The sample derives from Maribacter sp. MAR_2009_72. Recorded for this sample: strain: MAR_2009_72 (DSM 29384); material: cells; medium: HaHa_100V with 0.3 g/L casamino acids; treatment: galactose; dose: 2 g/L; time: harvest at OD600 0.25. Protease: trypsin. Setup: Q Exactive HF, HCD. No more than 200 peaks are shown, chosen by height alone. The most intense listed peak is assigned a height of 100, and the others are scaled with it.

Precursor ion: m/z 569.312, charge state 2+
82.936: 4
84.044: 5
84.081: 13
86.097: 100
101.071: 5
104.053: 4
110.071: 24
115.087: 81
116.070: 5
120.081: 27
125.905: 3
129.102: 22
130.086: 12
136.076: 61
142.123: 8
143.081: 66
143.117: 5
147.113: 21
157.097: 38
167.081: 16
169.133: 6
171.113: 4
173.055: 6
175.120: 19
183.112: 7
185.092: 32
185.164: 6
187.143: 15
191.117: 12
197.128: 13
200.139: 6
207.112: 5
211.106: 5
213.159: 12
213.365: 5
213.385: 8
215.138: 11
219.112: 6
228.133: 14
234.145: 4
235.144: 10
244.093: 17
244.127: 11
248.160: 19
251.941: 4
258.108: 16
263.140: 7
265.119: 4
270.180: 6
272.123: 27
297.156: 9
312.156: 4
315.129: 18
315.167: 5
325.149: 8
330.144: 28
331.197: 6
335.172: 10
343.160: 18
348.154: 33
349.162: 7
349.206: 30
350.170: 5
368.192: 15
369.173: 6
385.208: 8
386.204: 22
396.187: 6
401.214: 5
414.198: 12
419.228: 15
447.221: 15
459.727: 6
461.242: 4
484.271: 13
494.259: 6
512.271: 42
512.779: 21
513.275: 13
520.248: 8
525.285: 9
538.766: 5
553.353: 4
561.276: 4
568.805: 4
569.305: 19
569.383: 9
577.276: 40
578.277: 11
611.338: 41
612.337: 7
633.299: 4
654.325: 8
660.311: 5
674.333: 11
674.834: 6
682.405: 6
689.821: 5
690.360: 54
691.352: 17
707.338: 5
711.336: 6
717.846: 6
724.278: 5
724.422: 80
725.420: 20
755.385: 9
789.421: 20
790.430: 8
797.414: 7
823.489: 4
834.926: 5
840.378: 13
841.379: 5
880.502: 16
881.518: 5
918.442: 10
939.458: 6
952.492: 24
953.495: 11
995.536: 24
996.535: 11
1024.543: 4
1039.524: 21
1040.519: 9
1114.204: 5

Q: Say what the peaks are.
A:
84.08	immonium K-17
86.10	immonium L/I
115.09	a2
129.10	y1-18
130.09	y1-17
136.08	immonium Y
143.08	b2
147.11	y1
157.10	internal-GV
173.06	internal-N(+0.98)G
185.16	internal-VI-28
213.16	internal-VI
235.14	internal-VY-28
244.09	internal-AN(+0.98)G
248.16	y2
258.11	b3
263.14	internal-VY
265.12	internal-YT
270.18	internal-GVI
272.12	internal-N(+0.98)GV
315.13	b4
331.20	y3-18
343.16	internal-AN(+0.98)GV
349.21	y3
385.21	internal-N(+0.98)GVI
386.20	a5
396.19	b5-18
414.20	b5
494.26	y4-18
512.27	y4
513.28	y4 iso1
611.34	y5
612.34	y5 iso1
724.42	y6
725.42	y6 iso1
823.49	y7
995.54	y9
996.54	y9 iso1

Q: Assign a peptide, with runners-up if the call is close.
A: AAN(+0.98)GVIVYTTK (confidence 99%)

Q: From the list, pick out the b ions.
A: b2, b3, b4 and b5.